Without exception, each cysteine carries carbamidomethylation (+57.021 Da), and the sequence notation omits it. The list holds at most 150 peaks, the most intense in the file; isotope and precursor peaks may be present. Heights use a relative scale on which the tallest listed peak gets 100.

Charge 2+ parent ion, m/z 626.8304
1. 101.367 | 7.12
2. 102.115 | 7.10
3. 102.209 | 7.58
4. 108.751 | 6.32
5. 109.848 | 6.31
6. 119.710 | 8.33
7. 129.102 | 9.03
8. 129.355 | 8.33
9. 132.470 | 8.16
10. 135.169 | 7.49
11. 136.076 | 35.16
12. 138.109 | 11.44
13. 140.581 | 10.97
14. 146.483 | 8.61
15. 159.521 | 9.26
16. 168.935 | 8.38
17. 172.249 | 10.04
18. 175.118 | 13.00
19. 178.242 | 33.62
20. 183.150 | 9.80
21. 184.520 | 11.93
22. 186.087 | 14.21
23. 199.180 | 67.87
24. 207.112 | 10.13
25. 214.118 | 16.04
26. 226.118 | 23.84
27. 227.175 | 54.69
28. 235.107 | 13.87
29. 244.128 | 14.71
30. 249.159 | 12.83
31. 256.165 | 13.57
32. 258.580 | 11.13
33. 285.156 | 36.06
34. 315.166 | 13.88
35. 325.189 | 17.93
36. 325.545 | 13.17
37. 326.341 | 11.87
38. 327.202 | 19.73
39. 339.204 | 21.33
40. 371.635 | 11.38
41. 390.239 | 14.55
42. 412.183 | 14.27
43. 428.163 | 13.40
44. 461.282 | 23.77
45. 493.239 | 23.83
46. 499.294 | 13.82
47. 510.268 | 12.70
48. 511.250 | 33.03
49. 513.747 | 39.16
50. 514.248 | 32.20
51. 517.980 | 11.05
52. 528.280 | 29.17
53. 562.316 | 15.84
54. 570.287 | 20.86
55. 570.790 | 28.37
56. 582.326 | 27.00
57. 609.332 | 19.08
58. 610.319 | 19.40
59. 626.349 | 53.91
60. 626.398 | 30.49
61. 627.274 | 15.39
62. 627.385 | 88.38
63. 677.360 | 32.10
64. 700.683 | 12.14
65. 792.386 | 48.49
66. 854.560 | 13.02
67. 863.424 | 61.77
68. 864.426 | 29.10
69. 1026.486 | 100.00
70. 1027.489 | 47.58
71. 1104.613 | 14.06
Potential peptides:
1. ILYADSEGRTK (prob. 99%)
Chemical formula: C54H89N15O19
Error: +0.3 ppm
Matched intensity: 39%
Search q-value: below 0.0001
Observed mass: 1251.646 Da
Order not shown by the fragments: A4-D5, S6-E7, G8-K11
Assignments:
677.36: y6
863.42: y8
1026.49: y9
513.75: y9++
570.29: y10++
227.18: b2
390.24: b3
792.39: b7
129.10: y1-H2O
199.18: a2
136.08: imm Y
514.25: y9++ iso1
570.79: y10++ iso1
864.43: y8 iso1
1027.49: y9 iso1

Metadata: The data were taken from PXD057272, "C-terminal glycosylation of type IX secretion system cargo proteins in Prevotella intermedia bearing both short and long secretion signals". Species sampled: Prevotella intermedia ATCC 25611 = DSM 20706. The sample: strain: ATCC 25611; medium: brain-heart infusion and tryptic soy broth with hemin, vitamin K and cysteine; time: 24 h growth. Proteins were cut into peptides with trypsin. MS/MS acquired on Orbitrap Fusion Lumos.